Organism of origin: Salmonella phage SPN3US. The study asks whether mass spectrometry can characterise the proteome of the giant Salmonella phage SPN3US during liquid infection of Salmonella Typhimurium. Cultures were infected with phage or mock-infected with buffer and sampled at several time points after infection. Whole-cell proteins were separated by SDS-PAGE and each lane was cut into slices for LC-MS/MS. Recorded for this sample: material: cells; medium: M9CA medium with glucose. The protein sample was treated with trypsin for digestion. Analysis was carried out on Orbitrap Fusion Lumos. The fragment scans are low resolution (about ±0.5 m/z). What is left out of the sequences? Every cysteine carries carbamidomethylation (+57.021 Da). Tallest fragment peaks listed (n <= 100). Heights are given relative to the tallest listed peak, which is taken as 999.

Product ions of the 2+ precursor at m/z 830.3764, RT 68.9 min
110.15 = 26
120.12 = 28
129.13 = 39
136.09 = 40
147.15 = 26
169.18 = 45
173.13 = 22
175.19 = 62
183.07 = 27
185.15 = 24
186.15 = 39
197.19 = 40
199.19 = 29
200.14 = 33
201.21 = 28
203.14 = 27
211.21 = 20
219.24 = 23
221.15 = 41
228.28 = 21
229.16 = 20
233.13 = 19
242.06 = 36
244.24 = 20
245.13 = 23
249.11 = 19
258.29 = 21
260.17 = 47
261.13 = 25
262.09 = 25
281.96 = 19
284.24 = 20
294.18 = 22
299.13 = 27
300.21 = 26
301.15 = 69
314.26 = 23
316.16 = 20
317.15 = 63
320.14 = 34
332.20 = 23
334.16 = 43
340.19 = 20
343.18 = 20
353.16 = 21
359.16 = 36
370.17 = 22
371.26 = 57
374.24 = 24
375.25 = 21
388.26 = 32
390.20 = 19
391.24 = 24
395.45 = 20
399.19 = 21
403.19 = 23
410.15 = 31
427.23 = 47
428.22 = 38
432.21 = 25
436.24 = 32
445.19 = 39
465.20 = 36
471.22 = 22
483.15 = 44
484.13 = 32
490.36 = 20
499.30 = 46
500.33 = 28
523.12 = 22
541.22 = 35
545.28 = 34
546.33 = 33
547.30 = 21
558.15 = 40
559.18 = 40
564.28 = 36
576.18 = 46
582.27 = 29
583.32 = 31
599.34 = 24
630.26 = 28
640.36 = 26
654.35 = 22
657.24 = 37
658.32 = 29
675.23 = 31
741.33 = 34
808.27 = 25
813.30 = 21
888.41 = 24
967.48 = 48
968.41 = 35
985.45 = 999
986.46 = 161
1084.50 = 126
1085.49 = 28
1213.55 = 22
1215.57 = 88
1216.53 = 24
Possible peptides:
1) GSDGQMVPFSAFSSSR 0.99
Elemental formula: C70H106N20O25S | Matched intensity: 51% | Bonds covered: 11 of 15 | Neutral mass: 1658.738 Da
Peak labels:
y1: 175.19
y4: 436.24
y5: 583.32
y6: 654.35
y7: 741.33
y8: 888.41
y9: 985.45
y10: 1084.50
y11: 1215.57
b3: 260.17
b4: 317.15
b5: 445.19
b6: 576.18
b7: 675.23
y2-NH3: 245.13
y3-NH3: 332.20
y9-H2O: 967.48
b3-H2O: 242.06
b4-H2O: 299.13
b5-H2O: 427.23
b6-H2O: 558.15
b7-H2O: 657.24
Imm-F: 120.12
y9 13C: 986.46
y10 13C: 1085.49
y11 13C: 1216.53